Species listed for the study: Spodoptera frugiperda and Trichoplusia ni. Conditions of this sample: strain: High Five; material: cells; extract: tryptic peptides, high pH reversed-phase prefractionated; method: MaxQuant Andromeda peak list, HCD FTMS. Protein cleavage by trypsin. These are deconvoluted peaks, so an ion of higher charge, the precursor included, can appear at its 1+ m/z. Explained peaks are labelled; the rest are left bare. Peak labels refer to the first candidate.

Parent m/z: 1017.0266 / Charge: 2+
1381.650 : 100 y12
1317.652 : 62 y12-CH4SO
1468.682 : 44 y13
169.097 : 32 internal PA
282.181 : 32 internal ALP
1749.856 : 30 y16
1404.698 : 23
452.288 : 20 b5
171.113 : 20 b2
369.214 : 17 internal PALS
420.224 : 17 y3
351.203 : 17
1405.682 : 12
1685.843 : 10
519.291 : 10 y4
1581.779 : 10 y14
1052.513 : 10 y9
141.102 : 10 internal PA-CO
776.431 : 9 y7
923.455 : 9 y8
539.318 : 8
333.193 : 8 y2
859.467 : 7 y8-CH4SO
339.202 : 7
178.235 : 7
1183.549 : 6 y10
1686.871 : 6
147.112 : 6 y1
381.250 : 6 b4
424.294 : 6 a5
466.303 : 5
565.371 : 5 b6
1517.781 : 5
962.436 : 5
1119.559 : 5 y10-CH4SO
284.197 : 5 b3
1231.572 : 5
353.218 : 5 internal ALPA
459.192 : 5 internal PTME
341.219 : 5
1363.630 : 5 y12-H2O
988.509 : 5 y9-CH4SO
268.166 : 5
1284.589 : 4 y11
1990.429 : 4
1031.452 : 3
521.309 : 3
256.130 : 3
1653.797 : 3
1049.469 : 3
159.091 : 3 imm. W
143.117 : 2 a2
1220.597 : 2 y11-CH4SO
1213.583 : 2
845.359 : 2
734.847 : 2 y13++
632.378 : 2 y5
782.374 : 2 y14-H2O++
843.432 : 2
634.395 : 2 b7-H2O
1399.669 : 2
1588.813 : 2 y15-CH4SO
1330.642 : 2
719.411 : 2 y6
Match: VALPALSPTMEM[Oxidation]GSIVSWK (confidence 0.99)
Modifications: oxidation on M12; Precursor error: +0.7 ppm; Explained intensity: 78%; Cleavages seen: 17 of 18; Protein match: dihydrolipoyllysine-residue acetyltransferase (LOC113507738, A0A7E5X265); Position in protein: 72-90